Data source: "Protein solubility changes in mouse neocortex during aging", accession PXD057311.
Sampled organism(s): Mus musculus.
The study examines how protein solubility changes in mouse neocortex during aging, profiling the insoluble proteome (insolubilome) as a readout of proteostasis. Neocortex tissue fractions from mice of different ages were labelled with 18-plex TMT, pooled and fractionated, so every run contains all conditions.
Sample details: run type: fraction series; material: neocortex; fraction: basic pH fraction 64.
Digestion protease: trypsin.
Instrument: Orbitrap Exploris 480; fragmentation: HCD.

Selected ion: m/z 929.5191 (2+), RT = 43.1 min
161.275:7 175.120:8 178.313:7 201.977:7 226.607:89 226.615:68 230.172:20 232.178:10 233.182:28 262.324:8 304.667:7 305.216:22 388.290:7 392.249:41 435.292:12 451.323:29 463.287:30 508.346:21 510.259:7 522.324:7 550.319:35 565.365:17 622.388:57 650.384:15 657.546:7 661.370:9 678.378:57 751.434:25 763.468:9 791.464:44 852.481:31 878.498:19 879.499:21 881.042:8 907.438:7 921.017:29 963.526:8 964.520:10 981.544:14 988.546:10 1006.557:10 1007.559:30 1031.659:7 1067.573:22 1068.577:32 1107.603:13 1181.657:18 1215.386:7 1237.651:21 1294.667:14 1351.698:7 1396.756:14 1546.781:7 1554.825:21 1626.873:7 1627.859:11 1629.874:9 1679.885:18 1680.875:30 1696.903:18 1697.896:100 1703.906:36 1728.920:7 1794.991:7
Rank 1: [TMTpro]-SASQLSQTEGGGK[TMTpro]
ID confidence: high
Competing matches: n/a
Modified residues: a TMTpro tag on the N-terminus and a TMTpro tag on K13
Formula: C65[13C]14H134N18[15N]4O28
Calculated monoisotopic mass: 1857.0089 Da
Intensity explained: 41%
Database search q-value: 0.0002
Protein's organism: Mus musculus
Measured neutral mass: 1857.024 Da
Peak labels: whole tag at 305.22, b(1) at 392.25, a(2) at 435.29, y(1) at 451.32, b(2) at 463.29, y(2) at 508.35, a(3) at 522.32, b(3) at 550.32, y(3) at 565.37, y(4) at 622.39, a(4) at 650.38, b(4) at 678.38, y(5) at 751.43, a(5) at 763.47, b(5) at 791.46, y(6) at 852.48, b(6) at 878.50, b(6) 13C at 879.50, b(7)-H2O at 988.55, b(7) at 1006.56, y(8) at 1067.57, b(8) at 1107.60